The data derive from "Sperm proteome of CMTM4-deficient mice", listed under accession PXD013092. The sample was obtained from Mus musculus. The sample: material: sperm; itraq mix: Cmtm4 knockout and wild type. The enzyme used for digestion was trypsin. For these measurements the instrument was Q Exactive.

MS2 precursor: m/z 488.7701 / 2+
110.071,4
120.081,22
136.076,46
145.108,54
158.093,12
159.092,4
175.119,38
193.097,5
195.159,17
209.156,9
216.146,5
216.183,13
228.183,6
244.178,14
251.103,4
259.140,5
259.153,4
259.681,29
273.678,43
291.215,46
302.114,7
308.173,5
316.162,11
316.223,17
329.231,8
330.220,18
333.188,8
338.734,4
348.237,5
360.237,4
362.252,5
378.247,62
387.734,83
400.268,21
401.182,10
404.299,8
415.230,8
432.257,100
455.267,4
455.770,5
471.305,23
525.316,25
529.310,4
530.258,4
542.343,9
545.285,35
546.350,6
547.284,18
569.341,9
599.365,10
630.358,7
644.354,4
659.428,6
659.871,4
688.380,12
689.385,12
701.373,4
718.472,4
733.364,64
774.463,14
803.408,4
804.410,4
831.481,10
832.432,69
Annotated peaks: 432.257 is y4; 733.364 is y6; 145.108 is cleaved tag; 175.119 is y1; 545.285 is b3; 547.284 is y5; 244.178 is b1; 216.183 is a1; 158.093 is y1-NH3; 316.162 is y3-NH3; 401.182 is internal WDV; 333.188 is y3; 415.230 is y4-NH3; 259.140 is y2-NH3; 701.373 is b5; 530.258 is y5-NH3; 644.354 is b4; 159.092 is imm. W
Sequences that fit:
- (+144.10)-VWDVGTR (confident)
Chemical formula: C41[13C]3H69N12[15N]O12
Intensity explained: 36%
Backbone bonds with an ion: 6 of 6
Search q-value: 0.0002
Measured neutral mass: 975.526 Da